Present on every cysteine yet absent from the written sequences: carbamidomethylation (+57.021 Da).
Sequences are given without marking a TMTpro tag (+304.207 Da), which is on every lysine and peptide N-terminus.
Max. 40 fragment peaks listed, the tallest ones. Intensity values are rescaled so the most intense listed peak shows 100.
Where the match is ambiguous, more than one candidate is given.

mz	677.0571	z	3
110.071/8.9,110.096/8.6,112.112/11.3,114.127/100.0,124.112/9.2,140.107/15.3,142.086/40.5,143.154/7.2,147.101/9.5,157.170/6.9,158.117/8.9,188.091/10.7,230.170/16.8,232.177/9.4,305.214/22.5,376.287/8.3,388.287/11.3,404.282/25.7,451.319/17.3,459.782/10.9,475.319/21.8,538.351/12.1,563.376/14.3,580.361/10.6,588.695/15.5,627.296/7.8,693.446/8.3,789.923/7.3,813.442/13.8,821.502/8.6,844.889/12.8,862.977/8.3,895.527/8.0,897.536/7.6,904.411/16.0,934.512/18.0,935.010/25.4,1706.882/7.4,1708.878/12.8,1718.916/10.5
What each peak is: 451.319 = y1 +K; 580.361 = y2 +E; 693.446 = y3 +L; 563.376 = y4^2+ +K; 813.442 = y8^2+; 404.282 = b1 +V; 475.319 = b2 +A; 904.411 = b5 +AY[Phospho]D; 789.923 = b8^2+ +KLE; 376.287 = a1; 305.214 = cleaved tag
Putative IDs:
1. VAAY[Phospho]DKLEK	very strong, 99%
Modifications: phosphorylation on Y4
Calculated monoisotopic mass: 2028.1478 Da
Mass error: +0.8 ppm
Intensity explained: 27%
Backbone bonds with an ion: 6 of 8
From protein: Myosin-9 (MYH9, P35579)
Residues: 1405-1413
Neutral mass: 2028.149 Da
Order taken from the database: A3-D5

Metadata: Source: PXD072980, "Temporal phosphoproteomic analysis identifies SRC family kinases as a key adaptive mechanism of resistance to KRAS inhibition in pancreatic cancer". Derived from Homo sapiens. Experimental condition: strain: SW1990; material: pancreatic cancer cells. The protease used was trypsin. Acquired on Orbitrap Exploris 480 with HCD.